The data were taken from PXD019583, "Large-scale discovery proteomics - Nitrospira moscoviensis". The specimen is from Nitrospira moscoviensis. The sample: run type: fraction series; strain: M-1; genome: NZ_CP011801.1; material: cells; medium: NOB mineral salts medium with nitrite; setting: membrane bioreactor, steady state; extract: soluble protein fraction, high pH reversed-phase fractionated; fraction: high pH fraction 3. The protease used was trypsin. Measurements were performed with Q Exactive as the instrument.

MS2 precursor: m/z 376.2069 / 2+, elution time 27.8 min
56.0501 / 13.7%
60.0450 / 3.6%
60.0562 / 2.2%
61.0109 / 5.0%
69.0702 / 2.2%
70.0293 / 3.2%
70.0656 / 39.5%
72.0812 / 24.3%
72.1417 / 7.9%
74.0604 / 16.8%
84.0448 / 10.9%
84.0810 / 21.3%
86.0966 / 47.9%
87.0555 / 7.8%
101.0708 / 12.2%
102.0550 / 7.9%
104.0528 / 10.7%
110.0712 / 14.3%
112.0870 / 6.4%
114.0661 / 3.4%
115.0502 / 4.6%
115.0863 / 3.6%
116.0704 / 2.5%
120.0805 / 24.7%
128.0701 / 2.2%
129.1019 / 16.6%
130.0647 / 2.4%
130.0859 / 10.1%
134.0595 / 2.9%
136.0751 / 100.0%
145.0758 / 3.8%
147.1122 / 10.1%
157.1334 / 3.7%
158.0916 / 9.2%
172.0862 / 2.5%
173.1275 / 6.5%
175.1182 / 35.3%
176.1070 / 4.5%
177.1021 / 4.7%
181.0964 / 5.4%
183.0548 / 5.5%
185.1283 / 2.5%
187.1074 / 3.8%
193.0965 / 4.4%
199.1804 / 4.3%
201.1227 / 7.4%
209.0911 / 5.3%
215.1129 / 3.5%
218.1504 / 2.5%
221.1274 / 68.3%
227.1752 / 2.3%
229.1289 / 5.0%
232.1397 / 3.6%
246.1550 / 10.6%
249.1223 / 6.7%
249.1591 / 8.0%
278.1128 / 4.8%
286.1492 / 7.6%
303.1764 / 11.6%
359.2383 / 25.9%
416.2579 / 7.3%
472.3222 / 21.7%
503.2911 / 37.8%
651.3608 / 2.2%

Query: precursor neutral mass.
Take the m/z, subtract 1.00728, multiply what remains by 2, and you get 750.399 Da.

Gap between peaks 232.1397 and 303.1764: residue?
The match is alanine (A): gap 71.0367, residue mass 71.0371.

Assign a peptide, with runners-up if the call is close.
{"TFSLAGR": 0.99}

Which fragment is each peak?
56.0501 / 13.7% unassigned
60.0450 / 3.6% Imm-S
60.0562 / 2.2% unassigned
61.0109 / 5.0% unassigned
69.0702 / 2.2% unassigned
70.0293 / 3.2% unassigned
70.0656 / 39.5% unassigned
72.0812 / 24.3% unassigned
72.1417 / 7.9% unassigned
74.0604 / 16.8% a1
84.0448 / 10.9% unassigned
84.0810 / 21.3% unassigned
86.0966 / 47.9% Imm-L/I
87.0555 / 7.8% unassigned
101.0708 / 12.2% unassigned
102.0550 / 7.9% unassigned
104.0528 / 10.7% unassigned
110.0712 / 14.3% unassigned
112.0870 / 6.4% Imm-R-NH3
114.0661 / 3.4% unassigned
115.0502 / 4.6% unassigned
115.0863 / 3.6% unassigned
116.0704 / 2.5% unassigned
120.0805 / 24.7% Imm-F
128.0701 / 2.2% unassigned
129.1019 / 16.6% unassigned
130.0647 / 2.4% unassigned
130.0859 / 10.1% unassigned
134.0595 / 2.9% unassigned
136.0751 / 100.0% unassigned
145.0758 / 3.8% unassigned
147.1122 / 10.1% unassigned
157.1334 / 3.7% unassigned
158.0916 / 9.2% y1-NH3
172.0862 / 2.5% unassigned
173.1275 / 6.5% unassigned
175.1182 / 35.3% y1
176.1070 / 4.5% unassigned
177.1021 / 4.7% unassigned
181.0964 / 5.4% unassigned
183.0548 / 5.5% unassigned
185.1283 / 2.5% unassigned
187.1074 / 3.8% unassigned
193.0965 / 4.4% unassigned
199.1804 / 4.3% unassigned
201.1227 / 7.4% unassigned
209.0911 / 5.3% unassigned
215.1129 / 3.5% y2-NH3
218.1504 / 2.5% unassigned
221.1274 / 68.3% a2
227.1752 / 2.3% unassigned
229.1289 / 5.0% unassigned
232.1397 / 3.6% y2
246.1550 / 10.6% unassigned
249.1223 / 6.7% b2
249.1591 / 8.0% unassigned
278.1128 / 4.8% unassigned
286.1492 / 7.6% y3-NH3
303.1764 / 11.6% y3
359.2383 / 25.9% unassigned
416.2579 / 7.3% y4
472.3222 / 21.7% unassigned
503.2911 / 37.8% y5
651.3608 / 2.2% unassigned

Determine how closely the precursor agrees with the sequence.
The calculated m/z equals 376.2085; accordingly, the error equals -4.2 ppm.

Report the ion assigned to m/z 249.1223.
m/z 249.1223 is labelled b2, which refers to the first 2 residues (TF), charge 1+.

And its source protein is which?
Pyruvate:ferredoxin oxidoreductase alpha subunit (porA, A0A0K2G8Q9), residues 395 to 401.

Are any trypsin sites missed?
Missed cleavages: none.